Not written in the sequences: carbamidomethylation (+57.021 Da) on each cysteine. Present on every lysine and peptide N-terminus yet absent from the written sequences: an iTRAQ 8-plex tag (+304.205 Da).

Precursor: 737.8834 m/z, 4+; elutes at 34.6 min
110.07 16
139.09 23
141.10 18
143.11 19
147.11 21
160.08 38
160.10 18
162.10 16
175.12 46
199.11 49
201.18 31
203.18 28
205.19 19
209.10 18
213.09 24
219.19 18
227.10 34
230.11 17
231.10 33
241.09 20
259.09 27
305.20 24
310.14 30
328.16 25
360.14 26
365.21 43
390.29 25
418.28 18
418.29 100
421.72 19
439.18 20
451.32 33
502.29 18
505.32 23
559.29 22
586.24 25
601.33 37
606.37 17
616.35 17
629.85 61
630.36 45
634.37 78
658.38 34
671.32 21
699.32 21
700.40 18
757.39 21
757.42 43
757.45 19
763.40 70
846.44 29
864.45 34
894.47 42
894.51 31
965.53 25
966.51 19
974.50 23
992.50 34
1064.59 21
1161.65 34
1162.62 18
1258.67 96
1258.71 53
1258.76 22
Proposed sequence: ISEETQPETEELPPVAHGVPITDR [99%]
Error: -1.2 ppm
Bonds covered: 13 of 23
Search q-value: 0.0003
Precursor neutral mass: 2947.504 Da
Assigned peaks: 110.07 is imm H | 175.12 is y1 | 227.10 is internal PE | 230.11 is internal TQ | 259.09 is internal EE | 360.14 is internal EET | 418.29 is b1 | 559.29 is internal PPVAHG | 586.24 is internal PETEE | 601.33 is y5 | 606.37 is a3 | 616.35 is b3-H2O | 629.85 is y12++ | 634.37 is b3 | 699.32 is internal PETEEL | 700.40 is y6 | 757.42 is y7 | 763.40 is b4 | 846.44 is b5-H2O | 864.45 is b5 | 894.47 is y8 | 965.53 is y9 | 974.50 is b6-H2O | 1064.59 is y10 | 1161.65 is y11 | 1258.67 is y12

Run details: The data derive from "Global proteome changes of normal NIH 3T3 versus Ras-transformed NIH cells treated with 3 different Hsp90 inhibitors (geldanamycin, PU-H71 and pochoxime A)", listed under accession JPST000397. Sample species: Mus musculus. Sample conditions: material: cultured fibroblast cells; time: 24 h treatment; medium: DMEM with 10% fetal bovine serum; mixed in run: normal NIH-3T3 and Ras-transformed NIH-3T3 cells treated with vehicle (DMSO), geldanamycin, PU-H71 or pochoxime A. For digestion, trypsin was used. MS instrument: TripleTOF 5600.